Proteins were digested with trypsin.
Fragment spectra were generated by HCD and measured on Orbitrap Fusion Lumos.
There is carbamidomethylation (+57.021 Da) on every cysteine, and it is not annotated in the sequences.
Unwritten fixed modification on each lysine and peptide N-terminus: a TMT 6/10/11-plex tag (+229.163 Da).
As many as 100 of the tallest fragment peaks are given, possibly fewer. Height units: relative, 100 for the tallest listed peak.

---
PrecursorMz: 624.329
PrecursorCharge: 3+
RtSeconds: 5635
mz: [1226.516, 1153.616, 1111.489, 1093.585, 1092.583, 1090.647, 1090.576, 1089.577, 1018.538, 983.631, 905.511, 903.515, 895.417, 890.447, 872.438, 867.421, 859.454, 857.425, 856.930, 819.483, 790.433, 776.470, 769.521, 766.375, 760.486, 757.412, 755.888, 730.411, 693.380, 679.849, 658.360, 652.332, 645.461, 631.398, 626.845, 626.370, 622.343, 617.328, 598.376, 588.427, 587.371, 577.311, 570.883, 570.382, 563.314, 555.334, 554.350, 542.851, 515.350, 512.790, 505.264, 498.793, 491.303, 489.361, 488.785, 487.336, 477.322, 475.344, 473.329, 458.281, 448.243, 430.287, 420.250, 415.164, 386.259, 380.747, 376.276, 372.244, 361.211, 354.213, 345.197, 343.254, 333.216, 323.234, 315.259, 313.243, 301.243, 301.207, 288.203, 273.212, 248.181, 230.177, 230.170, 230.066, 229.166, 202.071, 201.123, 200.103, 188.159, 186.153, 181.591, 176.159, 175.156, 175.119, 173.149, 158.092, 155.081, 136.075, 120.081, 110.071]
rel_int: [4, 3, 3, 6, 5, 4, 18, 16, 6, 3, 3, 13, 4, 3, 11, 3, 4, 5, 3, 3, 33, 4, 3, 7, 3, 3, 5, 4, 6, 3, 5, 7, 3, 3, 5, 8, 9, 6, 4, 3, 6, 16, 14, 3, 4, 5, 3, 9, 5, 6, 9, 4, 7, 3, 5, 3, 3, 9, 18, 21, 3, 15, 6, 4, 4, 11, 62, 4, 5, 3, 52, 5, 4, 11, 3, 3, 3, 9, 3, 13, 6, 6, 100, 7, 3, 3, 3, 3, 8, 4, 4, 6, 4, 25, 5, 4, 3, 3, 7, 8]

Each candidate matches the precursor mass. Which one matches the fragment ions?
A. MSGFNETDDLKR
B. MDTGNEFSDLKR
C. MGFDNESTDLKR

A = MSGFNETDDLKR. b and y ions matched to peaks: 15 for A, 9 for B and 9 for C.

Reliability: confident, 99%
Fragment ions: {"175.12": "y1", "645.46": "y3", "323.23": "y3++", "760.49": "y4", "380.75": "y4++", "488.79": "y6++", "755.89": "y11++", "361.21": "b1", "448.24": "b2", "505.26": "b3", "652.33": "b4", "766.38": "b5", "895.42": "b6", "1111.49": "b8", "1226.52": "b9", "158.09": "y1-NH3", "515.35": "y2-NH3", "333.22": "a1", "420.25": "a2", "867.42": "a6", "120.08": "imm F", "230.17": "intact tag"}